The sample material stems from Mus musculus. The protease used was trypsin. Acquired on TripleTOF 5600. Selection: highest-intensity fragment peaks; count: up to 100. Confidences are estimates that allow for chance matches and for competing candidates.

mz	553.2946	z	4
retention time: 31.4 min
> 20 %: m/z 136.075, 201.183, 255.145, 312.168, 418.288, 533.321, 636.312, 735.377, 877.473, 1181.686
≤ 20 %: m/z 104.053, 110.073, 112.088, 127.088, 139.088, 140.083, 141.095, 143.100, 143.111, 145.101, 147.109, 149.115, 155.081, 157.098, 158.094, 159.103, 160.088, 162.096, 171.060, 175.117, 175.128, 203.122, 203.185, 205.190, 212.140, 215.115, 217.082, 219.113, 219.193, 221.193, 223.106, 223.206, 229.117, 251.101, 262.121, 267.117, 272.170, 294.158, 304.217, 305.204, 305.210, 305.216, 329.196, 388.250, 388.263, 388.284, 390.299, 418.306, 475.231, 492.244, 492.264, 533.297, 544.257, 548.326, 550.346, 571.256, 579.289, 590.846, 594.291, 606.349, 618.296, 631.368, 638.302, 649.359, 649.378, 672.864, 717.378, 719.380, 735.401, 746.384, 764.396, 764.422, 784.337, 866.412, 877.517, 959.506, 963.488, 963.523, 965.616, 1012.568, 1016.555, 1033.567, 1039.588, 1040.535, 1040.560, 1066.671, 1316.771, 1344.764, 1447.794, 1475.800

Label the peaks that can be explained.
y1 +R at 175.12, y2 +P at 272.17, y3 +G at 329.20, y4 +Y at 492.26, y5 +S at 579.29, y6 +G at 636.31, y7 +V at 735.38, y8 +M at 866.41, b1 +(+304.21)-I at 418.29, b2 +D at 533.32, b3 +K(+304.21) at 965.62, b4 +T at 1066.67, b5 +D at 1181.69, b6 +Y at 1344.76, b7 +M at 1475.80, y1-17 at 158.09, y2-17 at 255.15, y3-17 at 312.17, y4-17 at 475.23, y6-18 at 618.30, y7-18 at 717.38, a1 at 390.30, a6 at 1316.77, int(GP) at 155.08, int(VG) at 157.10, int(TD) at 217.08, int(SY-28) at 223.11, int(SY) at 251.10, int(DK(+304.21)T-18) at 631.37, int(DK(+304.21)T) at 649.38, M immonium at 104.05, R-17 immonium at 112.09, Y immonium at 136.08, whole tag at 305.21

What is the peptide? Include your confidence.
(+304.21)-IDK(+304.21)TDYMVGSYGPR
Confidence in the match: secure, 99%